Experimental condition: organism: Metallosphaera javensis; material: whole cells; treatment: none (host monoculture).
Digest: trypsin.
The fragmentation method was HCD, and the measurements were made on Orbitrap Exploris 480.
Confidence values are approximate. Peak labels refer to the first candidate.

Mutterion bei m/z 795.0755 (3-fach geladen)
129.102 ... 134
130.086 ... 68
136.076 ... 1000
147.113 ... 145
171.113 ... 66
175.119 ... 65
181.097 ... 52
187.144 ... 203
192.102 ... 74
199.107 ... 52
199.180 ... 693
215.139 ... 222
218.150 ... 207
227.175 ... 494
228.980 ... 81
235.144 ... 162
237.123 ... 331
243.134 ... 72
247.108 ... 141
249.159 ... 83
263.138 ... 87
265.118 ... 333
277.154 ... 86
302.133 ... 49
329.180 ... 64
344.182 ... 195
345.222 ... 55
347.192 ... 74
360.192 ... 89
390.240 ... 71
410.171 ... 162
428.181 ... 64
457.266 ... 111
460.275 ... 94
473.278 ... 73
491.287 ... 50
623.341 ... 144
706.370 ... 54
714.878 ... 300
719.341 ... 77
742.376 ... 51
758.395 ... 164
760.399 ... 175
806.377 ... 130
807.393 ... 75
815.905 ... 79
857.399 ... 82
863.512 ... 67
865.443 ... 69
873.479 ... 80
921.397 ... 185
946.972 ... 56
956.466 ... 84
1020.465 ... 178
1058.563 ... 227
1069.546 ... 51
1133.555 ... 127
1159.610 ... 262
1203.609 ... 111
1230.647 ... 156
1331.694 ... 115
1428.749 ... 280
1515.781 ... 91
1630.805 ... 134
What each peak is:
129.102: y1-H2O+
130.086: y1-NH3+
136.076: imm. Y
147.113: y1+
171.113: int PT-CO
181.097: int PT-H2O
199.107: int PT
199.180: a2+
215.139: int LE-CO
218.150: y2+
227.175: b2+
235.144: int YV-CO
237.123: int YT-CO
243.134: int LE
247.108: int YT-H2O
249.159: int LY-CO
263.138: int YV
265.118: int YT
277.154: int LY
302.133: int VDS
329.180: y3-H2O+
347.192: y3+
390.240: b3+
410.171: int YTY-H2O
428.181: int YTY
460.275: y4+
473.278: b4-H2O+
491.287: b4+
623.341: y5+
706.370: y13-NH3++
714.878: y13++
758.395: y14++
760.399: y6+
807.393: y15-NH3++
815.905: y15++
865.443: y16++
873.479: y7+
946.972: y17++
1058.563: y9+
1159.610: y10+
1230.647: y11+
1331.694: y12+
1428.749: y13+
1515.781: y14+
1630.805: y15+
Top candidate: LLYTYVDSPTATGQLHYLEAK (confidence 99%)
Modified residues: none | Calculated monoisotopic mass: 2382.2107 Da | Matched intensity: 79% | Cleavages seen: 18 of 20 | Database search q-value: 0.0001